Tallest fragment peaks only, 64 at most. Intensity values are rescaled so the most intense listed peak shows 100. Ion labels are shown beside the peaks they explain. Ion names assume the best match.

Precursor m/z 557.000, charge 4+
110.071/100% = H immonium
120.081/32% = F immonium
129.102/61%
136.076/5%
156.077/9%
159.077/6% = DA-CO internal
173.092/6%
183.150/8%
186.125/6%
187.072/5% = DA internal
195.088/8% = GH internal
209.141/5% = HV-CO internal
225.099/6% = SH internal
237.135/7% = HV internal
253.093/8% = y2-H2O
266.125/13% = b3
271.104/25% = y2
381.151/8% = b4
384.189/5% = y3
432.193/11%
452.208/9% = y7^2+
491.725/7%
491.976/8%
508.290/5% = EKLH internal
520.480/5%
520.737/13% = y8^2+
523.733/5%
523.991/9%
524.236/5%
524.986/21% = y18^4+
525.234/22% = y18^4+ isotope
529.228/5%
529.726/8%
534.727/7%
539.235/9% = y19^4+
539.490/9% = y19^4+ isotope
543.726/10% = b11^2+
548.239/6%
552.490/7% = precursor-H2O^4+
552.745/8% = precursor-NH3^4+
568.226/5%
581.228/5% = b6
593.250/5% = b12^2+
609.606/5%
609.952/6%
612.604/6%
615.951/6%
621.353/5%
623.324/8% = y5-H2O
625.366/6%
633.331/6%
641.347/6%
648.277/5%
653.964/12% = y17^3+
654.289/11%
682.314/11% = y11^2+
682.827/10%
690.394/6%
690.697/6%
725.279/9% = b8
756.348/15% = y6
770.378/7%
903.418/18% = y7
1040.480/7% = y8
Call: AGHDAEGSHSHVHFDEKLHD
Reliability: 0.99
Mods: none
Calculated monoisotopic mass: 2223.9682 Da
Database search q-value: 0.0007
Organism: Homo sapiens

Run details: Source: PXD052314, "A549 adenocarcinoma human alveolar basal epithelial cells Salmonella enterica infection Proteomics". Species in the dataset: Escherichia coli and Homo sapiens. Sample conditions: strain: A549; material: cells. Was there a digestion step? No, the peptides were measured without protease treatment. MS2 spectra: HCD, acquired on Orbitrap Exploris 480.